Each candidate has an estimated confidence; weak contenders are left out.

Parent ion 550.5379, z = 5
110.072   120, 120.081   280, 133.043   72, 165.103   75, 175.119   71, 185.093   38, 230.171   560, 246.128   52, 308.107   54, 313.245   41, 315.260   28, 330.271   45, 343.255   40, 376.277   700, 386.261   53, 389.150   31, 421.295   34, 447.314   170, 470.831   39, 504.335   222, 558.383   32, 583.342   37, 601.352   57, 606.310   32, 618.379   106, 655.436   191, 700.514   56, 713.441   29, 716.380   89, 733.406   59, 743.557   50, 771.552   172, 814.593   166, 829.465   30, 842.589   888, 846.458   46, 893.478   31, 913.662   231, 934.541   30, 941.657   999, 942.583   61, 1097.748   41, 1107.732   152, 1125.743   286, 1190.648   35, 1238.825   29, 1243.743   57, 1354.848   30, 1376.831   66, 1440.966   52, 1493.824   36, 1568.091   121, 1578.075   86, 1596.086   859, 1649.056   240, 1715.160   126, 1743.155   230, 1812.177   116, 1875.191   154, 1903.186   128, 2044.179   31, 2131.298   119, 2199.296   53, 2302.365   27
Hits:
* [TMT6plex]-IK[TMT6plex]AAVPSIK[TMT6plex]FC[Carbamidomethyl]LDNGAK[TMT6plex] - firm
Formula: C114[13C]16H218N26[15N]4O31S
Calculated mass: 2747.6543 Da
Explained intensity: 84%
Bond coverage: 15 of 16
Taxon: Homo sapiens
Observed mass: 2747.653 Da
Labelled peaks: immonium F 120.081, immonium C(cam) 133.043, int(PS) 185.093, intact tag 230.171, int(FC[Carbamidomethyl]) 308.107, a1 315.260, b1 343.255, y1 376.277, int(C[Carbamidomethyl]LD) 389.150, y2 447.314, y3 504.335, int(SIK[TMT6plex]) 558.383, y4-NH3 601.352, y4 618.379, int(PSIK[TMT6plex]) 655.436, b2 700.514, y5-NH3 716.380, y5 733.406, a3 743.557, b3 771.552, a4 814.593, y6-NH3 829.465, b4 842.589, a5 913.662, b5 941.657, a7 1097.748, b7-H2O 1107.732, b7 1125.743, b8 1238.825, y9-NH3 1493.824, a9 1568.091, b9-H2O 1578.075, b9 1596.086, a10 1715.160, b10 1743.155, a11 1875.191, b11 1903.186, b13 2131.298, b15 2302.365

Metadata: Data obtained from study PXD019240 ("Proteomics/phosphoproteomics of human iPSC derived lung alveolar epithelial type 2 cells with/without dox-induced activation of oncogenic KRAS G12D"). The analysed material came from Homo sapiens. Experimental condition: strain: iPSC line with NKX2-1 GFP and SFTPC tdTomato reporters; material: iPSC-derived alveolar epithelial type 2 cells; genotype: doxycycline-inducible KRAS G12D in AAVS1; extract: whole proteome; tmt mix: doxycycline vs vehicle. The peptides come from proteins digested with trypsin. Tandem mass spectra were obtained on Q Exactive HF-X. Charge deconvolution was applied to those fragments whose charge was readable.